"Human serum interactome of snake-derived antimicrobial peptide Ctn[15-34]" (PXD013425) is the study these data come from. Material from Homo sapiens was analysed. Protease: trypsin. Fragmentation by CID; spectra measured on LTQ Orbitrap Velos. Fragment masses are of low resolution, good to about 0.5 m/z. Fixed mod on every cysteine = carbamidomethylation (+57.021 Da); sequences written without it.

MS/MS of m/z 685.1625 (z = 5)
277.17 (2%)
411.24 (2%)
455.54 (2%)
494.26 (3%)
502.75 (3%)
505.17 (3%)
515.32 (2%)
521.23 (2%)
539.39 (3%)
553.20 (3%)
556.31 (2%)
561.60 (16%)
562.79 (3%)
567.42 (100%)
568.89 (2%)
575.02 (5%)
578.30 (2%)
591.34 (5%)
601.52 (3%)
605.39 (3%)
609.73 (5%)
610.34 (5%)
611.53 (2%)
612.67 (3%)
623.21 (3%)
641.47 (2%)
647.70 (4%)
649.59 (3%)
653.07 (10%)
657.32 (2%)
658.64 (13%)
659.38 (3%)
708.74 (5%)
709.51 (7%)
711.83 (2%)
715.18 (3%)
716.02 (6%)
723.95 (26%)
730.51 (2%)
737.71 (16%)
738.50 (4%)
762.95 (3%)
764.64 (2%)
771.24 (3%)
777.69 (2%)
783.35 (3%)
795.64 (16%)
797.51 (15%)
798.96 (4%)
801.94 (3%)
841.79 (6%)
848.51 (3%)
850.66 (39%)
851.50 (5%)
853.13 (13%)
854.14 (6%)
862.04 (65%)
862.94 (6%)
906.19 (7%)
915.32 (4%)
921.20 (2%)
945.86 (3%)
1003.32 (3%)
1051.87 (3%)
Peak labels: 591.34 = y5, 653.07 = y12++, 801.94 = y15++, 850.66 = y16++, 567.42 = y16+++, 723.95 = b12++, 797.51 = b13++, 862.04 = b14++, 853.13 = b14-H2O++
Hits:
1. QLVHHFEIDVDIFEPQGISKLDAQASFLPK (0.90)
Share of listed intensity explained: 54%
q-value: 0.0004
Protein match: Inter-alpha-trypsin inhibitor heavy chain H1 (ITIH1, P19827)
Residues: 185-214
Species: Homo sapiens
Measured neutral mass: 3420.776 Da
Stretches of unproven order: Q1-I12, Q16-I18, S19-A25, S26-K30